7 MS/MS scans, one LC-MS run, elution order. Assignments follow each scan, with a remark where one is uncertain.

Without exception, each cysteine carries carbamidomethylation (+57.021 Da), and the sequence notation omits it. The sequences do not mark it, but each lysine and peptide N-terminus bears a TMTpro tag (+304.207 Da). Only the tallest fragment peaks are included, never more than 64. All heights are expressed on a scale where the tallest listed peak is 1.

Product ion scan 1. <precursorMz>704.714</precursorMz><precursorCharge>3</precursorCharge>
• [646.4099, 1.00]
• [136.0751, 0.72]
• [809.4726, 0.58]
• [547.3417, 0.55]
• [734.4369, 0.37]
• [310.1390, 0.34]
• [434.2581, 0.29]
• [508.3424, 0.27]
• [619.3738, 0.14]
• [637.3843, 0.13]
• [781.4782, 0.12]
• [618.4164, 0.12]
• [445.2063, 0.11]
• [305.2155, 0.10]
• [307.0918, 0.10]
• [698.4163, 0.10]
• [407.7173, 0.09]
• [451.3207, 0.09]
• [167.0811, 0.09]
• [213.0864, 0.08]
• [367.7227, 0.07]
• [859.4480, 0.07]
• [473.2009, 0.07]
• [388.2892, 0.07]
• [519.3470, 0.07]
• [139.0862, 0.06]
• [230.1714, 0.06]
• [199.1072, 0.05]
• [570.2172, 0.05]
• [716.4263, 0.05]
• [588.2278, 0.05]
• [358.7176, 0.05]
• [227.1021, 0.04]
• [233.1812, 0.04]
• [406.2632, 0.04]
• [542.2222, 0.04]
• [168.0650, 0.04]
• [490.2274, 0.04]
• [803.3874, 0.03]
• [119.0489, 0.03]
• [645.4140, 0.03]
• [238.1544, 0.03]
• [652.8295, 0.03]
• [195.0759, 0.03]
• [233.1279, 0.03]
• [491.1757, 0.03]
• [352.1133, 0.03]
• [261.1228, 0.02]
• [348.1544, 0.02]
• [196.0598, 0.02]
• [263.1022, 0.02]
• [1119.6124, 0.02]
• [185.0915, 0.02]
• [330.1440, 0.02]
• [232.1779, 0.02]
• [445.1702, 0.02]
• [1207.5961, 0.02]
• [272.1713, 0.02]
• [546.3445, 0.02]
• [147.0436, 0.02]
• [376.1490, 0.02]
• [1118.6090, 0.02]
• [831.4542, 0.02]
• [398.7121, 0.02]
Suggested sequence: ELVYPPDYN(-nh3)PEGK
ID confidence: uncertain
Other contenders: none
Fragment ions:
• [646.4099, 1.00] "b3"
• [136.0751, 0.72] "imm(Y)"
• [809.4726, 0.58] "b4"
• [547.3417, 0.55] "b2"
• [734.4369, 0.37] "y4"
• [310.1390, 0.34] "internal PPD"
• [434.2581, 0.29] "b1"
• [508.3424, 0.27] "y2"
• [619.3738, 0.14] "y3-H2O"
• [637.3843, 0.13] "y3"
• [781.4782, 0.12] "a4"
• [618.4164, 0.12] "a3"
• [445.2063, 0.11] "unknown"
• [305.2155, 0.10] "whole tag"
• [307.0918, 0.10] "unknown"
• [698.4163, 0.10] "unknown"
• [407.7173, 0.09] "y5-NH3++"
• [451.3207, 0.09] "y1"
• [167.0811, 0.09] "internal N(-nh3)P-CO"
• [213.0864, 0.08] "internal PD"
• [367.7227, 0.07] "y4++"
• [859.4480, 0.07] "unknown"
• [473.2009, 0.07] "internal YPPD"
• [388.2892, 0.07] "unknown"
• [519.3470, 0.07] "a2"
• [139.0862, 0.06] "unknown"
• [230.1714, 0.06] "unknown"
• [199.1072, 0.05] "internal PE-CO"
• [570.2172, 0.05] "internal PPDYN(-nh3)"
• [716.4263, 0.05] "y4-H2O"
• [588.2278, 0.05] "unknown"
• [358.7176, 0.05] "y4-H2O++"
• [227.1021, 0.04] "internal PE"
• [233.1812, 0.04] "unknown"
• [406.2632, 0.04] "a1"
• [542.2222, 0.04] "unknown"
• [168.0650, 0.04] "unknown"
• [490.2274, 0.04] "unknown"
• [803.3874, 0.03] "unknown"
• [119.0489, 0.03] "unknown"
• [645.4140, 0.03] "unknown"
• [238.1544, 0.03] "unknown"
• [652.8295, 0.03] "unknown"
• [195.0759, 0.03] "internal N(-nh3)P"
• [233.1279, 0.03] "internal YP-CO"
• [491.1757, 0.03] "unknown"
• [352.1133, 0.03] "unknown"
• [261.1228, 0.02] "internal YP"
• [348.1544, 0.02] "unknown"
• [196.0598, 0.02] "unknown"
• [263.1022, 0.02] "unknown"
• [1119.6124, 0.02] "b7 M+1"
• [185.0915, 0.02] "internal PD-CO"
• [330.1440, 0.02] "unknown"
• [232.1779, 0.02] "unknown"
• [445.1702, 0.02] "unknown"
• [1207.5961, 0.02] "unknown"
• [272.1713, 0.02] "unknown"
• [546.3445, 0.02] "unknown"
• [147.0436, 0.02] "unknown"
• [376.1490, 0.02] "internal PDY"
• [1118.6090, 0.02] "b7"
• [831.4542, 0.02] "y5"
• [398.7121, 0.02] "unknown"

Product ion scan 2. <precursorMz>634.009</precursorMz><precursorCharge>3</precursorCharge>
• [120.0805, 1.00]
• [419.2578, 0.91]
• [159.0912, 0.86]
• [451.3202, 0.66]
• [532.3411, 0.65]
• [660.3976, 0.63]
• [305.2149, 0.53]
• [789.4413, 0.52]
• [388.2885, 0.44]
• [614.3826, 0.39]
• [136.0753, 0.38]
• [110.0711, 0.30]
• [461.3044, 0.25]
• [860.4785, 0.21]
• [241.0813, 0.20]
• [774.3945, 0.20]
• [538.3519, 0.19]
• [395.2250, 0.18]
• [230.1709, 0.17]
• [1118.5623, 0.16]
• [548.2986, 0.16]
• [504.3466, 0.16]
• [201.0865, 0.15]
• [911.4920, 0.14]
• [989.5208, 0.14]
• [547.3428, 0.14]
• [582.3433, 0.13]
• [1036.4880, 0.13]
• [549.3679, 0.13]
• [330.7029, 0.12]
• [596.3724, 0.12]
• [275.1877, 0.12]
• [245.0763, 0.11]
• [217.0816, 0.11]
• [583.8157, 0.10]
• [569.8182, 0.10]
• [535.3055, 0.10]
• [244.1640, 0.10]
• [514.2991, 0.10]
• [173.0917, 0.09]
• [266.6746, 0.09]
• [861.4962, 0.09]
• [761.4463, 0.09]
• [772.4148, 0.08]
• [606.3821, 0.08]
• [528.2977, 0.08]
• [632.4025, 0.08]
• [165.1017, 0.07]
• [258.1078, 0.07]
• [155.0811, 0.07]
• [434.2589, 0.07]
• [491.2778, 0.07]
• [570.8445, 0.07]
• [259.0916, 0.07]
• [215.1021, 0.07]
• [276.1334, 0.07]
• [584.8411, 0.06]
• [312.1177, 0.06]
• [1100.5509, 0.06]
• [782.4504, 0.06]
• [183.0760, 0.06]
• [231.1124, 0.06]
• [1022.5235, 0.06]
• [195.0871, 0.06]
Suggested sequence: none found

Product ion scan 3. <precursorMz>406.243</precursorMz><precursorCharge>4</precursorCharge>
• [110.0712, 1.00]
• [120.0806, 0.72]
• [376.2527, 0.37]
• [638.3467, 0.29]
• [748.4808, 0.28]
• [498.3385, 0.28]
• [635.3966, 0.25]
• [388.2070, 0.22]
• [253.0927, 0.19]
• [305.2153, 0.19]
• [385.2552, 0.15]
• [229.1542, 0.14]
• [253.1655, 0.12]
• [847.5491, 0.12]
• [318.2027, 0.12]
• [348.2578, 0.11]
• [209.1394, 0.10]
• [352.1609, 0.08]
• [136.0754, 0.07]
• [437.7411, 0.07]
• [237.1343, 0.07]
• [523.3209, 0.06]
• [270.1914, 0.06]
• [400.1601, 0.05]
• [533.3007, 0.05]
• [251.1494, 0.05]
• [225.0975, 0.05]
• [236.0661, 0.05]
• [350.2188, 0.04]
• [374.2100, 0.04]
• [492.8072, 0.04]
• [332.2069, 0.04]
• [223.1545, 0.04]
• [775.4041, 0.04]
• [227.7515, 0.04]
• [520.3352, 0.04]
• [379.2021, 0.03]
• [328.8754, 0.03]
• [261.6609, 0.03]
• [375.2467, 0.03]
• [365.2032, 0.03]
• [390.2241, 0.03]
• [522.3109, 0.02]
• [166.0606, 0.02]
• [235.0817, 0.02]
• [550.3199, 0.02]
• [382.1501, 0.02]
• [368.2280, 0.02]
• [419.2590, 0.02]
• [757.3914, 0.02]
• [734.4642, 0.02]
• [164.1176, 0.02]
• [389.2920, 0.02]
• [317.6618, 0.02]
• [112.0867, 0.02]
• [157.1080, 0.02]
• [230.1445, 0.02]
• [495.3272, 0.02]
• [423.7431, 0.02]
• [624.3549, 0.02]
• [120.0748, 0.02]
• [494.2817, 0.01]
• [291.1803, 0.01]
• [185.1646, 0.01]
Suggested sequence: AFDHVLHLRPL
ID confidence: secure
Other contenders: none
Fragment ions:
• [110.0712, 1.00] "imm(H)"
• [120.0806, 0.72] "imm(F)"
• [376.2527, 0.37] "b1"
• [638.3467, 0.29] "b3"
• [748.4808, 0.28] "y6"
• [498.3385, 0.28] "y4"
• [635.3966, 0.25] "y5"
• [388.2070, 0.22] "b4++"
• [253.0927, 0.19] "internal DH"
• [305.2153, 0.19] "whole tag"
• [385.2552, 0.15] "y3"
• [229.1542, 0.14] "y2"
• [253.1655, 0.12] "unknown"
• [847.5491, 0.12] "y7"
• [318.2027, 0.12] "y5++"
• [348.2578, 0.11] "a1"
• [209.1394, 0.10] "internal HV-CO"
• [352.1609, 0.08] "internal DHV"
• [136.0754, 0.07] "unknown"
• [437.7411, 0.07] "b5++"
• [237.1343, 0.07] "internal HV"
• [523.3209, 0.06] "b2"
• [270.1914, 0.06] "internal LR"
• [400.1601, 0.05] "internal FDH"
• [533.3007, 0.05] "unknown"
• [251.1494, 0.05] "internal LH"
• [225.0975, 0.05] "internal DH-CO"
• [236.0661, 0.05] "unknown"
• [350.2188, 0.04] "internal HVL"
• [374.2100, 0.04] "unknown"
• [492.8072, 0.04] "y8++"
• [332.2069, 0.04] "unknown"
• [223.1545, 0.04] "internal LH-CO"
• [775.4041, 0.04] "b4"
• [227.7515, 0.04] "unknown"
• [520.3352, 0.04] "internal LHLR"
• [379.2021, 0.03] "b4-H2O++"
• [328.8754, 0.03] "y8+++"
• [261.6609, 0.03] "unknown"
• [375.2467, 0.03] "unknown"
• [365.2032, 0.03] "unknown"
• [390.2241, 0.03] "unknown"
• [522.3109, 0.02] "unknown"
• [166.0606, 0.02] "unknown"
• [235.0817, 0.02] "unknown"
• [550.3199, 0.02] "y9++"
• [382.1501, 0.02] "unknown"
• [368.2280, 0.02] "y3-NH3"
• [419.2590, 0.02] "unknown"
• [757.3914, 0.02] "b4-H2O"
• [734.4642, 0.02] "unknown"
• [164.1176, 0.02] "unknown"
• [389.2920, 0.02] "unknown"
• [317.6618, 0.02] "unknown"
• [112.0867, 0.02] "imm(R-NH3)"
• [157.1080, 0.02] "unknown"
• [230.1445, 0.02] "unknown"
• [495.3272, 0.02] "a2"
• [423.7431, 0.02] "unknown"
• [624.3549, 0.02] "unknown"
• [120.0748, 0.02] "unknown"
• [494.2817, 0.01] "b6++"
• [291.1803, 0.01] "unknown"
• [185.1646, 0.01] "unknown"

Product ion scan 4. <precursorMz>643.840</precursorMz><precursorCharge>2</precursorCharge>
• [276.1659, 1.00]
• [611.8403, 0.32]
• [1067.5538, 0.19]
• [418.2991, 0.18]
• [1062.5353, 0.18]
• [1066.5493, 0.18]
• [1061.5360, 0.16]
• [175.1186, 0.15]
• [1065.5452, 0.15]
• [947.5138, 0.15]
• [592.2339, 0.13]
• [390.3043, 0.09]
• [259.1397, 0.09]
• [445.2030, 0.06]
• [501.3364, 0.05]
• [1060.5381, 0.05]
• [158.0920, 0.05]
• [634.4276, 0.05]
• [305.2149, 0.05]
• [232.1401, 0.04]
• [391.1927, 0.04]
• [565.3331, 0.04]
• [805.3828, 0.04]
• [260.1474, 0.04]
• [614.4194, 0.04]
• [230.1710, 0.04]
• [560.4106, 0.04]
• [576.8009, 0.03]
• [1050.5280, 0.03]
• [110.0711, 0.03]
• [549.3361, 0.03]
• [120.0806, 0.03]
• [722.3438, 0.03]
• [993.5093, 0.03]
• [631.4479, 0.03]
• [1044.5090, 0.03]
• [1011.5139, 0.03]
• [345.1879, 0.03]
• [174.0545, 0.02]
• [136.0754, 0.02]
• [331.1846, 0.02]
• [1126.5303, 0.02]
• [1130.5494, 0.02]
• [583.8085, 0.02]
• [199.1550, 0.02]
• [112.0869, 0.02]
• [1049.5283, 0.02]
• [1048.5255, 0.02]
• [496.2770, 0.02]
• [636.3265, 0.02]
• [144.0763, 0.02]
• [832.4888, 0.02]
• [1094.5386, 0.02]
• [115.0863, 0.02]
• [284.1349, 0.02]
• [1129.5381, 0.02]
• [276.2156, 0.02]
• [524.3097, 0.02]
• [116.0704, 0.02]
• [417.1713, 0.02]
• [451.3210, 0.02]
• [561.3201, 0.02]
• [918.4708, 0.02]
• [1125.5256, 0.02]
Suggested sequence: LM(ox)IW(diox)DTR
ID confidence: probable
Other contenders: none
Fragment ions:
• [276.1659, 1.00] "y2"
• [611.8403, 0.32] "prec-CH4SO++"
• [1067.5538, 0.19] "unknown"
• [418.2991, 0.18] "b1"
• [1062.5353, 0.18] "unknown"
• [1066.5493, 0.18] "unknown"
• [1061.5360, 0.16] "unknown"
• [175.1186, 0.15] "y1"
• [1065.5452, 0.15] "unknown"
• [947.5138, 0.15] "b5-CH4SO"
• [592.2339, 0.13] "y4-NH3"
• [390.3043, 0.09] "a1"
• [259.1397, 0.09] "y2-NH3"
• [445.2030, 0.06] "unknown"
• [501.3364, 0.05] "b2-CH4SO"
• [1060.5381, 0.05] "unknown"
• [158.0920, 0.05] "y1-NH3"
• [634.4276, 0.05] "unknown"
• [305.2149, 0.05] "whole tag"
• [232.1401, 0.04] "unknown"
• [391.1927, 0.04] "y3"
• [565.3331, 0.04] "b2"
• [805.3828, 0.04] "y6-CH4SO"
• [260.1474, 0.04] "unknown"
• [614.4194, 0.04] "b3-CH4SO"
• [230.1710, 0.04] "unknown"
• [560.4106, 0.04] "unknown"
• [576.8009, 0.03] "unknown"
• [1050.5280, 0.03] "unknown"
• [110.0711, 0.03] "unknown"
• [549.3361, 0.03] "unknown"
• [120.0806, 0.03] "unknown"
• [722.3438, 0.03] "y5"
• [993.5093, 0.03] "b5-H2O"
• [631.4479, 0.03] "unknown"
• [1044.5090, 0.03] "unknown"
• [1011.5139, 0.03] "b5"
• [345.1879, 0.03] "unknown"
• [174.0545, 0.02] "unknown"
• [136.0754, 0.02] "unknown"
• [331.1846, 0.02] "unknown"
• [1126.5303, 0.02] "unknown"
• [1130.5494, 0.02] "unknown"
• [583.8085, 0.02] "unknown"
• [199.1550, 0.02] "unknown"
• [112.0869, 0.02] "imm(R-NH3)"
• [1049.5283, 0.02] "unknown"
• [1048.5255, 0.02] "unknown"
• [496.2770, 0.02] "unknown"
• [636.3265, 0.02] "unknown"
• [144.0763, 0.02] "unknown"
• [832.4888, 0.02] "b4-CH4SO"
• [1094.5386, 0.02] "unknown"
• [115.0863, 0.02] "unknown"
• [284.1349, 0.02] "unknown"
• [1129.5381, 0.02] "unknown"
• [276.2156, 0.02] "unknown"
• [524.3097, 0.02] "unknown"
• [116.0704, 0.02] "unknown"
• [417.1713, 0.02] "unknown"
• [451.3210, 0.02] "unknown"
• [561.3201, 0.02] "unknown"
• [918.4708, 0.02] "unknown"
• [1125.5256, 0.02] "unknown"

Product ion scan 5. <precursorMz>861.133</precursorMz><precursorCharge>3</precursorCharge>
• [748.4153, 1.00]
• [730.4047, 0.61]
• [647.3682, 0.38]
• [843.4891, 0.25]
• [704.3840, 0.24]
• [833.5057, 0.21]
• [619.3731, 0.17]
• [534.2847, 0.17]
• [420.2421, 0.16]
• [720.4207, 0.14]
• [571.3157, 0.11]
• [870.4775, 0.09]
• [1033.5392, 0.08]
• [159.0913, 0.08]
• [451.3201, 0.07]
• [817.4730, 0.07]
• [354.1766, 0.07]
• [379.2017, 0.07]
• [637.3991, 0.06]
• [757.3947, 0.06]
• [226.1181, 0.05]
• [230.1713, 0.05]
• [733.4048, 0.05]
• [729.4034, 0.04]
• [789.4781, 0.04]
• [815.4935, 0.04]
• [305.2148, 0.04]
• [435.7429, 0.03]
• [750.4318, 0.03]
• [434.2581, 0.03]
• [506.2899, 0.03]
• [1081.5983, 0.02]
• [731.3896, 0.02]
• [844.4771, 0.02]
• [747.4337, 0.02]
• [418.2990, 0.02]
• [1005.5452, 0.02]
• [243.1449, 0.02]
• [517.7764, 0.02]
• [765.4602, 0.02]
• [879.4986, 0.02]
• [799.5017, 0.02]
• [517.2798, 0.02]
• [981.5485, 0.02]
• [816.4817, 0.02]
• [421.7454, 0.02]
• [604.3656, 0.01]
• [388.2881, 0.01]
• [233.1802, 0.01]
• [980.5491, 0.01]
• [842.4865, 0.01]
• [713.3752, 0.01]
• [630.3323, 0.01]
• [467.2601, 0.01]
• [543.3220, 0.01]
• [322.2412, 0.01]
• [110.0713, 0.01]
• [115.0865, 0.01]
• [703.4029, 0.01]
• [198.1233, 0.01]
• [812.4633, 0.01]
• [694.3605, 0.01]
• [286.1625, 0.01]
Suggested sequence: EHWLYPQQITTNQWK at M+1
ID confidence: probable
Other contenders: none
Fragment ions:
• [748.4153, 1.00] "unknown"
• [730.4047, 0.61] "a3 M+1"
• [647.3682, 0.38] "unknown"
• [843.4891, 0.25] "a4 M+1"
• [704.3840, 0.24] "unknown"
• [833.5057, 0.21] "unknown"
• [619.3731, 0.17] "unknown"
• [534.2847, 0.17] "unknown"
• [420.2421, 0.16] "unknown"
• [720.4207, 0.14] "unknown"
• [571.3157, 0.11] "b2"
• [870.4775, 0.09] "b4"
• [1033.5392, 0.08] "b5"
• [159.0913, 0.08] "imm(W)"
• [451.3201, 0.07] "y1"
• [817.4730, 0.07] "unknown"
• [354.1766, 0.07] "unknown"
• [379.2017, 0.07] "b3++"
• [637.3991, 0.06] "y2"
• [757.3947, 0.06] "b3"
• [226.1181, 0.05] "unknown"
• [230.1713, 0.05] "unknown"
• [733.4048, 0.05] "unknown"
• [729.4034, 0.04] "a3"
• [789.4781, 0.04] "unknown"
• [815.4935, 0.04] "unknown"
• [305.2148, 0.04] "whole tag"
• [435.7429, 0.03] "b4++"
• [750.4318, 0.03] "unknown"
• [434.2581, 0.03] "b1"
• [506.2899, 0.03] "unknown"
• [1081.5983, 0.02] "y6"
• [731.3896, 0.02] "unknown"
• [844.4771, 0.02] "unknown"
• [747.4337, 0.02] "unknown"
• [418.2990, 0.02] "unknown"
• [1005.5452, 0.02] "y13++"
• [243.1449, 0.02] "unknown"
• [517.7764, 0.02] "unknown"
• [765.4602, 0.02] "y3"
• [879.4986, 0.02] "y4"
• [799.5017, 0.02] "unknown"
• [517.2798, 0.02] "b5++"
• [981.5485, 0.02] "y5 M+1"
• [816.4817, 0.02] "unknown"
• [421.7454, 0.02] "unknown"
• [604.3656, 0.01] "unknown"
• [388.2881, 0.01] "unknown"
• [233.1802, 0.01] "unknown"
• [980.5491, 0.01] "y5"
• [842.4865, 0.01] "a4"
• [713.3752, 0.01] "unknown"
• [630.3323, 0.01] "unknown"
• [467.2601, 0.01] "unknown"
• [543.3220, 0.01] "a2"
• [322.2412, 0.01] "unknown"
• [110.0713, 0.01] "imm(H)"
• [115.0865, 0.01] "unknown"
• [703.4029, 0.01] "unknown"
• [198.1233, 0.01] "unknown"
• [812.4633, 0.01] "unknown"
• [694.3605, 0.01] "unknown"
• [286.1625, 0.01] "b2++"

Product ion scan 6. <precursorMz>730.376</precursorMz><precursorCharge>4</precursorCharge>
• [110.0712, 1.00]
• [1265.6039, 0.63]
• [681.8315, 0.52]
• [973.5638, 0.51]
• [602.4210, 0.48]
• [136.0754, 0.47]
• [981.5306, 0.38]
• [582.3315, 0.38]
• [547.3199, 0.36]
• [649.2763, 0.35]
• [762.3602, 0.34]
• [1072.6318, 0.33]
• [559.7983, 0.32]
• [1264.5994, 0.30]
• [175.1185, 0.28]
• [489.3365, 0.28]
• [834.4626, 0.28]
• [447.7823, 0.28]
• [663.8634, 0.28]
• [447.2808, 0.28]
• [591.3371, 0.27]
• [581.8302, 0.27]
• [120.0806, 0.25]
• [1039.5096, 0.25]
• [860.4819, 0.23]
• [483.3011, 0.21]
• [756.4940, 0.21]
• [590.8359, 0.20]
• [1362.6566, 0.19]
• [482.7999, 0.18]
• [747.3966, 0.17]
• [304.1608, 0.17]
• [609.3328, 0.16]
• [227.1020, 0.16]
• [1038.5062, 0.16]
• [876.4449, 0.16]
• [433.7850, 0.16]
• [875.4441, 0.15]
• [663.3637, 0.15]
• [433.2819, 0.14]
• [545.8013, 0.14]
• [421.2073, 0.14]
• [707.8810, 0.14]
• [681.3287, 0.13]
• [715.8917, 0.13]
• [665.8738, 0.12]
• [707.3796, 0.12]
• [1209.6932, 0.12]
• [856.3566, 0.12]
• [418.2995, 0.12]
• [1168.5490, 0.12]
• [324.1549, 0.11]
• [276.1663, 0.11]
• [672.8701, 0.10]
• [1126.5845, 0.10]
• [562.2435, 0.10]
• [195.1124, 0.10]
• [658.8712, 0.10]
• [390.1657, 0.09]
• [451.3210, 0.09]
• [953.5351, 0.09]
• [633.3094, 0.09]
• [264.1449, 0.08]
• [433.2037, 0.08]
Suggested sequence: LALPGHAESYNPPPEYLLSEEER at M+3
ID confidence: secure
Other contenders: none
Fragment ions:
• [110.0712, 1.00] "imm(H)"
• [1265.6039, 0.63] "y10 M+1"
• [681.8315, 0.52] "y11++ M+1"
• [973.5638, 0.51] "unknown"
• [602.4210, 0.48] "b3"
• [136.0754, 0.47] "imm(Y)"
• [981.5306, 0.38] "unknown"
• [582.3315, 0.38] "b9-H2O++ M+1"
• [547.3199, 0.36] "b8++"
• [649.2763, 0.35] "y5"
• [762.3602, 0.34] "y6"
• [1072.6318, 0.33] "unknown"
• [559.7983, 0.32] "unknown"
• [1264.5994, 0.30] "y10"
• [175.1185, 0.28] "y1"
• [489.3365, 0.28] "b2"
• [834.4626, 0.28] "unknown"
• [447.7823, 0.28] "b6++ M+1"
• [663.8634, 0.28] "b10-H2O++ M+1"
• [447.2808, 0.28] "b6++"
• [591.3371, 0.27] "b9++ M+1"
• [581.8302, 0.27] "b9-H2O++"
• [120.0806, 0.25] "unknown"
• [1039.5096, 0.25] "y8 M+1"
• [860.4819, 0.23] "unknown"
• [483.3011, 0.21] "b7++ M+1"
• [756.4940, 0.21] "b5"
• [590.8359, 0.20] "b9++"
• [1362.6566, 0.19] "b22-NH3++"
• [482.7999, 0.18] "b7++"
• [747.3966, 0.17] "unknown"
• [304.1608, 0.17] "y2"
• [609.3328, 0.16] "unknown"
• [227.1020, 0.16] "internal PE"
• [1038.5062, 0.16] "y8"
• [876.4449, 0.16] "y7 M+1"
• [433.7850, 0.16] "unknown"
• [875.4441, 0.15] "y7"
• [663.3637, 0.15] "b10-H2O++"
• [433.2819, 0.14] "unknown"
• [545.8013, 0.14] "unknown"
• [421.2073, 0.14] "internal PPPE"
• [707.8810, 0.14] "unknown"
• [681.3287, 0.13] "y11++"
• [715.8917, 0.13] "unknown"
• [665.8738, 0.12] "unknown"
• [707.3796, 0.12] "unknown"
• [1209.6932, 0.12] "unknown"
• [856.3566, 0.12] "unknown"
• [418.2995, 0.12] "b1"
• [1168.5490, 0.12] "unknown"
• [324.1549, 0.11] "internal PPE"
• [276.1663, 0.11] "unknown"
• [672.8701, 0.10] "unknown"
• [1126.5845, 0.10] "unknown"
• [562.2435, 0.10] "y4"
• [195.1124, 0.10] "internal PP"
• [658.8712, 0.10] "unknown"
• [390.1657, 0.09] "internal PEY"
• [451.3210, 0.09] "unknown"
• [953.5351, 0.09] "unknown"
• [633.3094, 0.09] "unknown"
• [264.1449, 0.08] "unknown"
• [433.2037, 0.08] "y3"

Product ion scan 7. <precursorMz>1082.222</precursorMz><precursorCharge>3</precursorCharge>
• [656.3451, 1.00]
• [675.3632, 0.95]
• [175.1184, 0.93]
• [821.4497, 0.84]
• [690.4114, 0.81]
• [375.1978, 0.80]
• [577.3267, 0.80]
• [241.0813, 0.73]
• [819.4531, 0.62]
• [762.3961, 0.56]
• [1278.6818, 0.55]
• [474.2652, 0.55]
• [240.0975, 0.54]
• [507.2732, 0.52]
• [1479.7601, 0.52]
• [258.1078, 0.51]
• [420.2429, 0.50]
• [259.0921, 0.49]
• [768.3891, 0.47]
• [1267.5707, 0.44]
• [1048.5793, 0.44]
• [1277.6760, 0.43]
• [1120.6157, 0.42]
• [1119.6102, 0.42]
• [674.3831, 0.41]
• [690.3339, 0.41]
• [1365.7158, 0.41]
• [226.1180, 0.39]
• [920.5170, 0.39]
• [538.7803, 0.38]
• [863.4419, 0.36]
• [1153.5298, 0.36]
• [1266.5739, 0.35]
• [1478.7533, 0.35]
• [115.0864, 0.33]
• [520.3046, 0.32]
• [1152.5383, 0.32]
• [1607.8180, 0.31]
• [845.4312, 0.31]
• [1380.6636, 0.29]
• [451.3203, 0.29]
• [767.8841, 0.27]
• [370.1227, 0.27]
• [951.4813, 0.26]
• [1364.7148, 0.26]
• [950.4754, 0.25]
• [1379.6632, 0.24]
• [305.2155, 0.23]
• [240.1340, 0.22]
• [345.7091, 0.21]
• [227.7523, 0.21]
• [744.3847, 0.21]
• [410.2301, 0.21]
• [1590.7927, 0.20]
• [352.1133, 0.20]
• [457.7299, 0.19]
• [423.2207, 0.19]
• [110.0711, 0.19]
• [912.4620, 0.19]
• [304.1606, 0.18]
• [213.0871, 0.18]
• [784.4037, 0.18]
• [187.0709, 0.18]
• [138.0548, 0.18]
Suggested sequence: DSPASTSSDNLGSLQNSGTAQVFSLVAER at M+2
ID confidence: favoured
Other contenders: DSPASTSSDNLGSLQN(deam)SGTAQVFSLVAER at M+1 - outside chance; DSPASTSSDNLGSLQ(deam)NSGTAQVFSLVAER at M+1 - outside chance
Fragment ions (first sequence):
• [656.3451, 1.00] "unknown"
• [675.3632, 0.95] "b4"
• [175.1184, 0.93] "y1"
• [821.4497, 0.84] "y7"
• [690.4114, 0.81] "unknown"
• [375.1978, 0.80] "y3"
• [577.3267, 0.80] "unknown"
• [241.0813, 0.73] "unknown"
• [819.4531, 0.62] "unknown"
• [762.3961, 0.56] "b5"
• [1278.6818, 0.55] "y12 M+1"
• [474.2652, 0.55] "y4"
• [240.0975, 0.54] "unknown"
• [507.2732, 0.52] "b2"
• [1479.7601, 0.52] "y14 M+1"
• [258.1078, 0.51] "unknown"
• [420.2429, 0.50] "b1"
• [259.0921, 0.49] "unknown"
• [768.3891, 0.47] "unknown"
• [1267.5707, 0.44] "b10 M+1"
• [1048.5793, 0.44] "y9"
• [1277.6760, 0.43] "y12"
• [1120.6157, 0.42] "y10 M+1"
• [1119.6102, 0.42] "y10"
• [674.3831, 0.41] "y6"
• [690.3339, 0.41] "unknown"
• [1365.7158, 0.41] "y13 M+1"
• [226.1180, 0.39] "unknown"
• [920.5170, 0.39] "y8"
• [538.7803, 0.38] "unknown"
• [863.4419, 0.36] "b6"
• [1153.5298, 0.36] "unknown"
• [1266.5739, 0.35] "b10"
• [1478.7533, 0.35] "y14"
• [115.0864, 0.33] "unknown"
• [520.3046, 0.32] "unknown"
• [1152.5383, 0.32] "b9"
• [1607.8180, 0.31] "unknown"
• [845.4312, 0.31] "b6-H2O"
• [1380.6636, 0.29] "b11 M+1"
• [451.3203, 0.29] "unknown"
• [767.8841, 0.27] "unknown"
• [370.1227, 0.27] "unknown"
• [951.4813, 0.26] "b7 M+1"
• [1364.7148, 0.26] "y13"
• [950.4754, 0.25] "b7"
• [1379.6632, 0.24] "b11"
• [305.2155, 0.23] "whole tag"
• [240.1340, 0.22] "unknown"
• [345.7091, 0.21] "unknown"
• [227.7523, 0.21] "unknown"
• [744.3847, 0.21] "b5-H2O"
• [410.2301, 0.21] "unknown"
• [1590.7927, 0.20] "unknown"
• [352.1133, 0.20] "unknown"
• [457.7299, 0.19] "unknown"
• [423.2207, 0.19] "unknown"
• [110.0711, 0.19] "unknown"
• [912.4620, 0.19] "unknown"
• [304.1606, 0.18] "y2"
• [213.0871, 0.18] "unknown"
• [784.4037, 0.18] "unknown"
• [187.0709, 0.18] "unknown"
• [138.0548, 0.18] "unknown"

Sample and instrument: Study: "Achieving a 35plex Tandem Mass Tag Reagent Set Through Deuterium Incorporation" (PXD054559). The biological source of the sample is Homo sapiens. The digesting enzyme was trypsin. Fragmentation = HCD.